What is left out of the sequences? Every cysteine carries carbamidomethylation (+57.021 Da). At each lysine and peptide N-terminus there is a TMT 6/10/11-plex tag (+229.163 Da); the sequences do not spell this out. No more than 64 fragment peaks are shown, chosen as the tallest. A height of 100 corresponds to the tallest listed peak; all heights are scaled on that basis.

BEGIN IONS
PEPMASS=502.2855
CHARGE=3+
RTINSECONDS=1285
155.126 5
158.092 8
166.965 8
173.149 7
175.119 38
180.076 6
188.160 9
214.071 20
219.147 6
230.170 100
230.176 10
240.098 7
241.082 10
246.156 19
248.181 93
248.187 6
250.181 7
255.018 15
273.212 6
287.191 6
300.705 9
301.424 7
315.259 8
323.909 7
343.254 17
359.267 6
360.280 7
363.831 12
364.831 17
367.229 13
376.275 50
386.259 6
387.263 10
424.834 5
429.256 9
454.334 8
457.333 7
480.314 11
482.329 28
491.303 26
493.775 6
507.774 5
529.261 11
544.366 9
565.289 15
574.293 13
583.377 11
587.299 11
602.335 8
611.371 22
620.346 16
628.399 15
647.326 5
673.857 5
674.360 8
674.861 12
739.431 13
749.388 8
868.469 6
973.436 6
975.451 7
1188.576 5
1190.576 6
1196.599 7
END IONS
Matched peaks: cleaved tag (230.170) | y2^2+ (246.156) | b2^2+ (250.181) | a1 (315.259) | b1 (343.254) | y1 (376.275) | b2-17 (482.329) | y2 (491.303) | b6^2+ (507.774) | b7^2+ (565.289) | y3-18 (602.335) | b3-17 (611.371) | y3 (620.346) | b3 (628.399) | b4-17 (739.431) | y4 (749.388) | b5-17 (868.469)
Potential peptides: {"LREQEEDK": "secure"}
Modified residues: only the fixed ones
Formula: C58[13C]8H111N15[15N]2O22
Error: +3.2 ppm
Explained intensity: 41%
Bonds covered: 7 of 7
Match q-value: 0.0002
Source protein: bMERB domain-containing protein 1 (Bmerb1, Q8R1Y2)
Residues: 138-145
Organism: Mus musculus
Measured neutral mass: 1503.835 Da

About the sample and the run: organism=Mus musculus. Digestion protease: trypsin. These are HCD spectra acquired on Q Exactive HF.